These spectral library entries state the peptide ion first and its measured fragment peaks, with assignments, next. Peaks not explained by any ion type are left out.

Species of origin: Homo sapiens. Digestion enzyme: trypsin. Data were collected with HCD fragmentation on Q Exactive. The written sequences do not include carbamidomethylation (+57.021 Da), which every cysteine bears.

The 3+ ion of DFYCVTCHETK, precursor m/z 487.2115
102.056 18 Imm-E
110.073 21 Imm-H
120.082 50 Imm-F
129.104 29 y(1)-H2O
130.088 12 y(1)-NH3
133.044 6 Imm-C(cam)
136.077 66 Imm-Y
147.114 25 y(1)
235.111 100 a(2)
248.164 11 y(2)
263.106 10 b(2)
514.265 9 y(4)
517.728 19 y(8)++
528.191 5 int. TCHE
599.261 11 y(9)++
674.306 9 y(5)
775.351 37 y(6)
874.420 27 y(7)
1034.437 6 y(8)
Match confidence: 99%

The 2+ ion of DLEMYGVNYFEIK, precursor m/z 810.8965
120.082 28 Imm-F
129.104 21 y(1)-H2O
130.088 10 y(1)-NH3
136.078 29 Imm-Y
147.114 23 y(1)
201.126 100 a(2)
229.121 77 b(2)
260.202 10 y(2)
358.165 64 b(3)
389.243 9 y(3)
489.204 10 b(4)
536.303 15 y(4)
796.384 8 y(6)-NH3
813.413 24 y(6)
912.502 9 y(7)
969.527 50 y(8)
1132.579 47 y(9)
1263.599 24 y(10)
Match confidence: 99%

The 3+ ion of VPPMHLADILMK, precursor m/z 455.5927
104.054 35 Imm-M
110.073 46 Imm-H
129.104 79 y(1)-H2O
130.088 38 y(1)-NH3
147.114 100 y(1)
169.136 57 a(2)
197.131 32 b(2)
260.145 16 y(2)-H2O
278.155 39 y(2)
422.563 48 y(11)+++
470.772 41 y(8)++
504.325 19 y(4)
536.297 14 y(9)++
584.826 51 y(10)++
619.349 11 y(5)
633.353 44 y(11)++
690.391 37 y(6)
803.481 26 y(7)
940.530 13 y(8)
Match confidence: 99%

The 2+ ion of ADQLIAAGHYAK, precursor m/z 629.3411
101.072 75 Imm-Q
110.073 22 Imm-H
129.104 26 y(1)-H2O
130.088 11 y(1)-NH3
136.077 12 Imm-Y
147.114 23 y(1)
187.074 26 b(2)
201.127 4 y(2)-NH3
214.159 7 int. QL-CO
216.101 4 int. DQ-CO
218.152 7 y(2)
242.153 10 int. QL
244.095 20 int. DQ
266.126 5 int. AGH
287.138 7 a(3)
297.119 5 b(3)-H2O
301.132 4 int. HY
315.133 100 b(3)
337.165 10 int. AAGH
357.180 9 int. DQL
381.219 14 y(3)
400.225 13 a(4)
410.208 5 b(4)-H2O
411.192 4 b(4)-NH3
428.220 39 b(4)
518.278 9 y(4)
527.798 9 y(10)-NH3++
541.308 6 b(5)
575.302 21 y(5)
646.340 34 y(6)
717.377 91 y(7)
830.462 71 y(8)
943.545 27 y(9)
Match confidence: 99%

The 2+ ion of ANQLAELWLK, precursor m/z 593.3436
84.046 28 Imm-E-H2O
84.082 10 Imm-K-NH3
86.097 100 Imm-L/I
87.056 8 Imm-N
101.072 29 Imm-Q
102.056 8 Imm-E
129.103 14 y(1)-H2O
130.087 9 y(1)-NH3
147.115 16 y(1)
158.094 5 a(2)
159.094 22 Imm-W
169.063 6 b(2)-NH3
186.091 14 b(2)
260.200 7 y(2)
297.123 7 b(3)-NH3
314.150 11 b(3)
410.213 4 b(4)-NH3
427.236 4 b(4)
446.276 8 y(3)
491.793 8 y(8)-H2O++
559.356 5 y(4)
759.450 24 y(6)
872.541 11 y(7)
983.569 4 y(8)-NH3
Match confidence: 99%